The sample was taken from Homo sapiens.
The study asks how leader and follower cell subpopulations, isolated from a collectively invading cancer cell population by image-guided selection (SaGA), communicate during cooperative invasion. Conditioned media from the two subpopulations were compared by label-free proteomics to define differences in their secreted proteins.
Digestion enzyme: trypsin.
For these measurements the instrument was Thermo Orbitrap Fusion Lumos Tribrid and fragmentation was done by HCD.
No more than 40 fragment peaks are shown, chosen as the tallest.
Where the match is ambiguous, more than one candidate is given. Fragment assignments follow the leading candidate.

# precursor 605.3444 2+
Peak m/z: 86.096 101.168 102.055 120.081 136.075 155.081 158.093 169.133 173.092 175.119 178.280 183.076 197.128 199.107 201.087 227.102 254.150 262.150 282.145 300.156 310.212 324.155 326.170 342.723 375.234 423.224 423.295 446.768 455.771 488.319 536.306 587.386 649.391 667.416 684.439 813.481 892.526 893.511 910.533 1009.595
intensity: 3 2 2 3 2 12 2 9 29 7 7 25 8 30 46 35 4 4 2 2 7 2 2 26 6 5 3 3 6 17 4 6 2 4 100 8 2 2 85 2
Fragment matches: y1 +R (175.119), y2 +S (262.150), y3 +L (375.234), y4 +L (488.319), y5 +V (587.386), y6 +P (684.439), y6^2 (342.723), y7 +E (813.481), y8 +P (910.533), y8^2 (455.771), y9 +V (1009.595), b2 +EA (201.087), b3 +V (300.156), y1-NH3 (158.093), y6-NH3 (667.416), y8-H2O (892.526), y8-NH3 (893.511), y8-H2O^2 (446.768), b2-H2O (183.076), b3-H2O (282.145), a1 (102.055), a2 (173.092), VP-CO internal (169.133), VP internal (197.128), PE-CO internal (199.107), PE internal (227.102), PVL internal (310.212), PEP internal (324.155), VPE internal (326.170), VPEP internal (423.224), PVLL internal (423.295), PEPVL internal (536.306), PEPVLL internal (649.391), imm L/I (86.096)
Peptide: EAVPEPVLLSR
Est. probability: 99%
Elemental formula: C54H92N14O17 | Calculated mass: 1208.6765 Da | Mass error: -1.9 ppm | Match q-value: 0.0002 | From protein: Transforming growth factor beta-1 proprotein (TGFB1, P01137) | Protein positions: 142-152 | Protein's organism: Homo sapiens | Residues whose order the peaks leave open: E1-A2